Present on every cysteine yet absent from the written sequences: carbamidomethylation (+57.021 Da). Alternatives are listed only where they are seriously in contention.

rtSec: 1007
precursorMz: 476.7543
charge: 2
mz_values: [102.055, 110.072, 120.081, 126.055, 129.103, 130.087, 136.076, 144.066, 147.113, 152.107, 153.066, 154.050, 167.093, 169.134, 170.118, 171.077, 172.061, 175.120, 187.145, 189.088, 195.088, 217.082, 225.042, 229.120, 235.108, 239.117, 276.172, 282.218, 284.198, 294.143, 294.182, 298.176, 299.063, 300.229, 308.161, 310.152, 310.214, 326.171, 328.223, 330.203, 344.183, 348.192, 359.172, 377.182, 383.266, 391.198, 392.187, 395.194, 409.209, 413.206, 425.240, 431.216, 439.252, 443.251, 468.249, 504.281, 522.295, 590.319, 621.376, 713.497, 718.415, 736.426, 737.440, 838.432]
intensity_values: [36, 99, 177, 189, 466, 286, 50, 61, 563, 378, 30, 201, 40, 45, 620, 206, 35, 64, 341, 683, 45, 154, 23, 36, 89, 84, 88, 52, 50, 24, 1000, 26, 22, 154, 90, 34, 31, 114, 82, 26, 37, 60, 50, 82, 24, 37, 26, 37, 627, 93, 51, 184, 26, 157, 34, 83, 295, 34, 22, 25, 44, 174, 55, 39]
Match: SEK[hydroxyisobutyryl]LDFK - fairly high
Modified residues: hydroxyisobutyrylation on K3
Chemical formula: C43H69N9O15
Share of listed intensity explained: 62%
Cleavages seen: 5 of 6
Taxon: Mus musculus
Labelled peaks: 102.055 imm E, 120.081 imm F, 129.103 y1-H2O, 130.087 y1-NH3, 147.113 y1, 189.088 a2, 217.082 b2, 229.120 LD internal, 276.172 y2-H2O, 294.182 y2, 300.229 K[hydroxyisobutyryl]L-CO internal, 326.171 EK[hydroxyisobutyryl]-H2O internal, 328.223 K[hydroxyisobutyryl]L internal, 344.183 EK[hydroxyisobutyryl] internal, 391.198 y3-H2O, 392.187 y3-NH3, 409.209 y3, 413.206 b3-H2O, 431.216 b3, 443.251 K[hydroxyisobutyryl]LD internal, 504.281 y4-H2O, 522.295 y4, 590.319 K[hydroxyisobutyryl]LDF internal, 718.415 y5-H2O, 736.426 y5

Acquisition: This sample is of Mus musculus origin. Proteins were digested with trypsin. Setup: Q Exactive Plus, HCD.